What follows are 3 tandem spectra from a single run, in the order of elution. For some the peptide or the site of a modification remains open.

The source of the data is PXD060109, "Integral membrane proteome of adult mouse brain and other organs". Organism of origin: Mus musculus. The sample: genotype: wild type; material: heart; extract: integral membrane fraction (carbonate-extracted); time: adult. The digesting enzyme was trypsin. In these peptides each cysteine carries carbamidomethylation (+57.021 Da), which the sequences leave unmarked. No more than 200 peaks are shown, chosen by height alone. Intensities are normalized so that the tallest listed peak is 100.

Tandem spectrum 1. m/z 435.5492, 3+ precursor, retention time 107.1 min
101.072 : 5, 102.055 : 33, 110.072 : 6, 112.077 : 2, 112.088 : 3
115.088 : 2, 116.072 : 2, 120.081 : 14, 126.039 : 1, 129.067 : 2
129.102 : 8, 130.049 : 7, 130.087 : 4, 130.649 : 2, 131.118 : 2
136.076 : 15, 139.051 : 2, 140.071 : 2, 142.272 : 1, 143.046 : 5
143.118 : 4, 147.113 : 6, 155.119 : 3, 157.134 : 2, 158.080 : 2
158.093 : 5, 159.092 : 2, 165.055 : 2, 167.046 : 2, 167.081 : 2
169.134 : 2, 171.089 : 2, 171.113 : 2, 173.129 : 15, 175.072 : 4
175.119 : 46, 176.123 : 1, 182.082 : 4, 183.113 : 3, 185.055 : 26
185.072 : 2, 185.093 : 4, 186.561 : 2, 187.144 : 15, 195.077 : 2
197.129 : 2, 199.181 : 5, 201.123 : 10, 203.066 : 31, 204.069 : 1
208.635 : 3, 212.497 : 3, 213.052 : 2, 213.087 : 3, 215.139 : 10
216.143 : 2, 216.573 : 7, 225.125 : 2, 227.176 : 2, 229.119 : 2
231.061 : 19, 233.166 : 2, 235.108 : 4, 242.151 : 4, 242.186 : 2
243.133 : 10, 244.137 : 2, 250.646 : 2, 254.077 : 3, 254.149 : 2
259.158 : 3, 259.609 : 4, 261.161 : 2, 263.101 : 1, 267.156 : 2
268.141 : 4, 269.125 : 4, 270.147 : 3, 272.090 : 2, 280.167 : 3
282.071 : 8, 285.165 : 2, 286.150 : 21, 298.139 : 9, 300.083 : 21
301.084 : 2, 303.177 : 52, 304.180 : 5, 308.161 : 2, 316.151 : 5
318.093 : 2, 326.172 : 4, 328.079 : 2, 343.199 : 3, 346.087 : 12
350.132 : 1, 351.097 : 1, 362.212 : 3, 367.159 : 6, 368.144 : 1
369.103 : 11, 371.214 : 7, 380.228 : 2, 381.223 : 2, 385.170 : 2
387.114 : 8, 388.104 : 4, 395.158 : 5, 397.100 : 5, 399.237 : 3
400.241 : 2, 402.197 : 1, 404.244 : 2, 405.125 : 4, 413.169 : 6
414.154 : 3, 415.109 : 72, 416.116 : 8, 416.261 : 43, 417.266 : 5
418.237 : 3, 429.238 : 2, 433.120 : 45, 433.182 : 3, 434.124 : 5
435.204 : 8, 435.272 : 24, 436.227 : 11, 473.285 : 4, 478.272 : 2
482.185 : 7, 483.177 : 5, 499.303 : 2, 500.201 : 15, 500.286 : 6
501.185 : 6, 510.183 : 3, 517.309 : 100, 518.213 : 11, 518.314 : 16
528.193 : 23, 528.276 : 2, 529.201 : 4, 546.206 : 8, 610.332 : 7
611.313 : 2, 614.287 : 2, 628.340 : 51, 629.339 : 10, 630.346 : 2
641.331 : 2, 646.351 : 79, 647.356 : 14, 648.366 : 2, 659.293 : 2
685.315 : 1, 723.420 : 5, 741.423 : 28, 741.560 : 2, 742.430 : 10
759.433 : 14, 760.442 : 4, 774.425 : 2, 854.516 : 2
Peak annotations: y1 175.119 | y2 303.177 | y3 416.261 | y3++ 208.635 | y4 517.309 | y4++ 259.158 | y5 646.351 | y6 759.433 | b2 203.066 | b3 318.093 | b4 433.120 | b5 546.206 | b6 659.293 | y1-NH3 158.093 | y2-H2O 285.165 | y2-NH3 286.150 | y3-NH3 399.237 | y4-H2O 499.303 | y4-NH3 500.286 | y4-NH3++ 250.646 | y5-H2O 628.340 | y6-H2O 741.423 | y6-H2O++ 371.214 | y7-H2O 854.516 | b2-H2O 185.055 | b3-H2O 300.083 | b4-H2O 415.109 | b5-H2O 528.193 | a2 175.072 | a4 405.125 | a5 518.213 | TL-CO internal 187.144 | TL-H2O internal 197.129 | IL-CO internal 199.181 | S[Formyl]I-CO internal 201.123 | DS[Formyl]-H2O internal 213.052 | TL internal 215.139 | LE-H2O internal 225.125 | IL internal 227.176 | S[Formyl]I internal 229.119 | DS[Formyl] internal 231.061 | LQ internal 242.151 | LE internal 243.133 | TLQ internal 343.199 | Q immonium 101.072 | E immonium 102.055 | R-NH3 immonium 112.088 | y1 13C 176.123 | b2 13C 204.069 | TL internal 13C 216.143 | LE internal 13C 244.137 | b3-H2O 13C 301.084 | y2 13C 304.180 | y3-NH3 13C 400.241 | b4-H2O 13C 416.116 | y3 13C 417.266 | b4 13C 434.124 | y4 13C 518.314 | b5-H2O 13C 529.201 | y5-H2O 13C 629.339 | y5-H2O 13C2 630.346 | y5 13C 647.356 | y6-H2O 13C 742.430 | y6 13C 760.442
Possible sequences:
- DSDS[Formyl]ILETLQR | low, 50%
- [Formyl]-DSDSILETLQR | very low, 30%
- none of these | very low, 20%
The fragments leave the site open.

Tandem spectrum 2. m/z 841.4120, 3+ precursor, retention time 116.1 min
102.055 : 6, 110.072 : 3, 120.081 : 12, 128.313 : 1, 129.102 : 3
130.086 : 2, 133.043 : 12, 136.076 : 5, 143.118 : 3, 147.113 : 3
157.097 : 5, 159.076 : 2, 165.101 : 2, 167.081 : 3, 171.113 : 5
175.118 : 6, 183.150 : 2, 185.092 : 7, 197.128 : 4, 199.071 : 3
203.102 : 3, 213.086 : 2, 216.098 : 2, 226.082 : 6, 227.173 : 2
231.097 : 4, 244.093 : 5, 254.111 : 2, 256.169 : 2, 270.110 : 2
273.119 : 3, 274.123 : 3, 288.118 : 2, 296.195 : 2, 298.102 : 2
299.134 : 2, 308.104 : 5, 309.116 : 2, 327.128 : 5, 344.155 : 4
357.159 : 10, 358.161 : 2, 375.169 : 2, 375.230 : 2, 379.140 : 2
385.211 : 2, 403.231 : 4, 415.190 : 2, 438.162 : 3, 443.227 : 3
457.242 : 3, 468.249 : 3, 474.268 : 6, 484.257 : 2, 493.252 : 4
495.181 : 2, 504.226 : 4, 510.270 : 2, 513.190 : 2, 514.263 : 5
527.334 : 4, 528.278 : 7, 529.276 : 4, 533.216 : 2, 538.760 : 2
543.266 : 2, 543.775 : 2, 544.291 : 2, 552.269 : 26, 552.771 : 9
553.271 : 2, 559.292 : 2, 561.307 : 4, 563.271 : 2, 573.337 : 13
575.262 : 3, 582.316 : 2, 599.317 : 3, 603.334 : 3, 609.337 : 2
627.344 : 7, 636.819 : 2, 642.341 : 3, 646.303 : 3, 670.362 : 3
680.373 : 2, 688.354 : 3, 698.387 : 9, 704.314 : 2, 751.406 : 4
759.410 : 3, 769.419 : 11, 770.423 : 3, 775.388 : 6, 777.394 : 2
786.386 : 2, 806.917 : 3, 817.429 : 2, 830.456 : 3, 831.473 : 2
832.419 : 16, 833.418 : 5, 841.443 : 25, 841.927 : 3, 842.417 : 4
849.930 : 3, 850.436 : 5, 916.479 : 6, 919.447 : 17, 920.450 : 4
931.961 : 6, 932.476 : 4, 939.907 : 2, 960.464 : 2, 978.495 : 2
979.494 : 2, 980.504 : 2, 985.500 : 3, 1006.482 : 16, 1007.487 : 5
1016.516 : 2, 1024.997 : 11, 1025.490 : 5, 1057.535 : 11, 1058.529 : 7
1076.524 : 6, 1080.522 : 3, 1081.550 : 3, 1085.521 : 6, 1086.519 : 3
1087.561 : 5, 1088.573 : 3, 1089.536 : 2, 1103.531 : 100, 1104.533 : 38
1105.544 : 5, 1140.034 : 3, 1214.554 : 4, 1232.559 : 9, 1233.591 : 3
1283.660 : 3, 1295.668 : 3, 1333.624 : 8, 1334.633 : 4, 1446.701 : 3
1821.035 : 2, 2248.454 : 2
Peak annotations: y1 175.118 | y3 403.231 | y4 474.268 | y5 573.337 | y6 688.354 | y7 775.388 | y8 832.419 | y9 919.447 | y10 1006.482 | y11 1103.531 | y11++ 552.269 | y12 1232.559 | y13 1333.624 | y14 1446.701 | b2 171.113 | b5 443.227 | b6 514.263 | b7 627.344 | b8 698.387 | b9 769.419 | b10 916.479 | b11 1076.524 | y4-NH3 457.242 | y6-H2O 670.362 | y11-H2O 1085.521 | y11-H2O++ 543.266 | y12-H2O 1214.554 | b7-H2O 609.337 | b8-H2O 680.373 | b9-H2O 751.406 | a2 143.118 | PS-CO internal 157.097 | AS internal 159.076 | PS-H2O internal 167.081 | PS internal 185.092 | TE-CO internal 203.102 | TE-H2O internal 213.086 | ASG internal 216.098 | TE internal 231.097 | SGQ internal 273.119 | CL internal 274.123 | FC internal 308.104 | ASGQ internal 344.155 | CLT-H2O internal 357.159 | CLT internal 375.169 | AFC internal 379.140 | E immonium 102.055 | F immonium 120.081 | C(cam) immonium 133.043 | CLT-H2O internal 13C 358.161 | y11++ 13C 552.771 | y11++ 13C2 553.271 | b9 13C 770.423 | y8 13C 833.418 | y9 13C 920.450 | y10 13C 1007.487 | y11-H2O 13C 1086.519 | y11 13C 1104.533 | y11 13C2 1105.544 | y13 13C 1334.633
Possible sequences:
- VASGQALAAFCLTEPSSGSDVAS[Formyl]IR | high, 85%
- none of these | very low, 15%
Formula: C106H172N30O39S

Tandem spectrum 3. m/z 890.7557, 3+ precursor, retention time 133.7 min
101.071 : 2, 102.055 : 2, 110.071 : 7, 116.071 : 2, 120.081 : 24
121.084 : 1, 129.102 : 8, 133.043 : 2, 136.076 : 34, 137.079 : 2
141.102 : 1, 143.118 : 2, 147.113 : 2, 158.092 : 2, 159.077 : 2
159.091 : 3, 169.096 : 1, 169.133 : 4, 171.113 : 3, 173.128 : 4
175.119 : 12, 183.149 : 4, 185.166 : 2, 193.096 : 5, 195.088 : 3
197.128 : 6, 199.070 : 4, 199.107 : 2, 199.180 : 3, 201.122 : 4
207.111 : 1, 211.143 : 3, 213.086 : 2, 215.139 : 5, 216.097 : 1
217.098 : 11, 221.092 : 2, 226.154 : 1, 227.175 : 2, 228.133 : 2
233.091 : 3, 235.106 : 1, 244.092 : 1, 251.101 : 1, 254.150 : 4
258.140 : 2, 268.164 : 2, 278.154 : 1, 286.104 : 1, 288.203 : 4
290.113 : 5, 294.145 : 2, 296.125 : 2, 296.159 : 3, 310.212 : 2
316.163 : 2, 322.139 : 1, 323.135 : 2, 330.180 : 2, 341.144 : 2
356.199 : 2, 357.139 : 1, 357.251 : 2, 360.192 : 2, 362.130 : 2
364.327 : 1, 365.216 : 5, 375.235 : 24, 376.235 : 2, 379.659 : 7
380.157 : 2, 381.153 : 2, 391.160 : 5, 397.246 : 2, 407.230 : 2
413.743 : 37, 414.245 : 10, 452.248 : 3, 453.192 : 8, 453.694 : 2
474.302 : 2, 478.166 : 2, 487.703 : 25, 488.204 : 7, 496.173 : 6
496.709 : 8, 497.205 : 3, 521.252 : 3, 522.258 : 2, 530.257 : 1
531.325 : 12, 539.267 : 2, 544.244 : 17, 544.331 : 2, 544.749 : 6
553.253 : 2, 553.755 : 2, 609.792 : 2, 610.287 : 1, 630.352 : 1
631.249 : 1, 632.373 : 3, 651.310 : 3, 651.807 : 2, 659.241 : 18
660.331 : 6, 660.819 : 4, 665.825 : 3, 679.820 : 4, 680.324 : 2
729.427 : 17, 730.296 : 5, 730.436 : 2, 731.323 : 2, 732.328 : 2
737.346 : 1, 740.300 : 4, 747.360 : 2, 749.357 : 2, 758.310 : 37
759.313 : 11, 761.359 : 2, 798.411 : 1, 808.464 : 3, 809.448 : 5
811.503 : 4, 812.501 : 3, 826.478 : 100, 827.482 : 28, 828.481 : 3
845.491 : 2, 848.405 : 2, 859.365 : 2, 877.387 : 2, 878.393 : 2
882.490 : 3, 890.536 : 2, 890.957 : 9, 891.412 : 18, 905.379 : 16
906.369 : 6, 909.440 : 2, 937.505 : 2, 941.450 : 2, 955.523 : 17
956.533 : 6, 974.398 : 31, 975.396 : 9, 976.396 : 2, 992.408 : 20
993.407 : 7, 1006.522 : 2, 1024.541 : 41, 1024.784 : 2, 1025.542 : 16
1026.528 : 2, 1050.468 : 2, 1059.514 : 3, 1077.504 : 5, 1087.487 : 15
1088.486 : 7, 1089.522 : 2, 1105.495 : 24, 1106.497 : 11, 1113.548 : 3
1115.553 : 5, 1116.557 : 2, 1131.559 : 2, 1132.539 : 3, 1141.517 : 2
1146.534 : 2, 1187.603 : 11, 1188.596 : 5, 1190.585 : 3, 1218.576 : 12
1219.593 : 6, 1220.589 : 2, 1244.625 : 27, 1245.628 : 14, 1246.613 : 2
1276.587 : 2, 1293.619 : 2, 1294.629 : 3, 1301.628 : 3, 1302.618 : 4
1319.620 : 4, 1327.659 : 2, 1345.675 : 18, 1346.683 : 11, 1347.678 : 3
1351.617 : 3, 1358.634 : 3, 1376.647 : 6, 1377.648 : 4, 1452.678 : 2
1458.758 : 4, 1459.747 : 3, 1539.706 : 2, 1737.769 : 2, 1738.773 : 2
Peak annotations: none made
Possible sequences: no reliable match